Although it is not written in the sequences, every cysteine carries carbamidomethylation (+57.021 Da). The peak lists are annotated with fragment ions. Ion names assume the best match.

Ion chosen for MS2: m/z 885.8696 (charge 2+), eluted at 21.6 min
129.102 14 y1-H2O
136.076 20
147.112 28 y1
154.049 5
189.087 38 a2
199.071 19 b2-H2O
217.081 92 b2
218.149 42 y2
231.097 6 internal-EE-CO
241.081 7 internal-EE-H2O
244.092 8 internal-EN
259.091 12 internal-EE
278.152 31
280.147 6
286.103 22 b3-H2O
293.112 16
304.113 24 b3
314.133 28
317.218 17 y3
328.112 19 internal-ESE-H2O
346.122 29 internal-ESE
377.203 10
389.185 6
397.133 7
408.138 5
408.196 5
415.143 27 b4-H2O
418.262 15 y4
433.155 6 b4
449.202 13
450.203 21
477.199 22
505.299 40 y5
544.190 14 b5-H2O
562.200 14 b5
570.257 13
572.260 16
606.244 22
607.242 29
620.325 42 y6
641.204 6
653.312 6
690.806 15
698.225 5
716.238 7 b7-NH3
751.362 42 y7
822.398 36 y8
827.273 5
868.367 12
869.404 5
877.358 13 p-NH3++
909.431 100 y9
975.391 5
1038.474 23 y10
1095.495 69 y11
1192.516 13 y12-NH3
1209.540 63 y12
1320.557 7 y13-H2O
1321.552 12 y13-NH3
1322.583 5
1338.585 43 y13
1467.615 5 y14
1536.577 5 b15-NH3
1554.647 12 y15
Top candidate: SESEENGESAMDSTVAK
P(correct): 99%
Other candidates: nothing close
PTMs: none
Calculated monoisotopic mass: 1769.7262 Da
Precursor error: -0.8 ppm
Intensity explained: 74%
Bonds covered: 15 of 16
From protein: Biorientation of chromosomes in cell division protein 1-like 1 (BOD1L1, Q8NFC6)
Species: Homo sapiens
Order not shown by the fragments: S1-E2

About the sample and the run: The origin of the sample is Homo sapiens. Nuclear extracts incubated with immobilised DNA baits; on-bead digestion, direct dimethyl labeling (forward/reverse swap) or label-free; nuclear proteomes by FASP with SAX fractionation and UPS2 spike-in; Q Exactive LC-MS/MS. Conditions of this sample: strain: K562; treatment: none (nuclear proteome); extract: nuclear extract, FASP digest; method: label-free, SAX fractionation; fraction: SAX pH 4. Fragmentation was done with HCD.